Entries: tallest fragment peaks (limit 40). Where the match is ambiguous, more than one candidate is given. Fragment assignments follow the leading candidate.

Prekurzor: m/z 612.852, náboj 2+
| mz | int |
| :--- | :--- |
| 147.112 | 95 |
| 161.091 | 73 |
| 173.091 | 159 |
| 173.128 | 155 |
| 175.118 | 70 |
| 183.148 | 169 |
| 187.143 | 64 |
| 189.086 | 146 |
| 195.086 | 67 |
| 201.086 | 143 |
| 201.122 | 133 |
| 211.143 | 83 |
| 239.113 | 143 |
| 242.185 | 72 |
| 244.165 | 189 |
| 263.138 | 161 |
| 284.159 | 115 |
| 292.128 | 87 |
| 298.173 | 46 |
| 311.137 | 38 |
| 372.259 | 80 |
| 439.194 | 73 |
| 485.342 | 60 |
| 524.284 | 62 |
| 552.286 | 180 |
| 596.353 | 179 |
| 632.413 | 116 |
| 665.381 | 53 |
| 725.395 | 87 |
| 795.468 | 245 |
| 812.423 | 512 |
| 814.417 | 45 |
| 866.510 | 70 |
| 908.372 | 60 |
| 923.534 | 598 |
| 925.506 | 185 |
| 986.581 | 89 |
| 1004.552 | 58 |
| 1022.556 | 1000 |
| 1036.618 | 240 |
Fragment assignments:
* 147.112 = y1
* 161.091 = a2
* 189.086 = b2
* 244.165 = y2
* 284.159 = b3-H2O
* 292.128 = internal GAY
* 372.259 = y3
* 439.194 = internal GAYF
* 485.342 = y4
* 632.413 = y5
* 795.468 = y6
* 866.510 = y7
* 923.534 = y8
* 1036.618 = y9
Peptide call: STIGAYFLKPK
Chance of being right: 0.99
Elemental formula: C59H93N13O15
Theoretical neutral mass: 1223.6914 Da
Bonds covered: 9 of 10
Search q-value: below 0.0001
Protein match: WD repeat-containing protein 36 (WDR36, Q8NI36)
Protein positions: 422-432
Organism: Homo sapiens

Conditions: Organism of origin: Homo sapiens. Sample conditions: strain: HCT116; material: cells; treatment: doxorubicin and biotin; dose: doxorubicin 1 µM; biotin 50 µM; time: 24 h; medium: McCoy's 5A with dialyzed FBS; extract: streptavidin enrichment of biotinylated proteins. Protease for the digest: trypsin. What were the spectra measured on? Q Exactive. Multiply charged fragments may be listed at their singly charged m/z, since the data were charge-deconvoluted.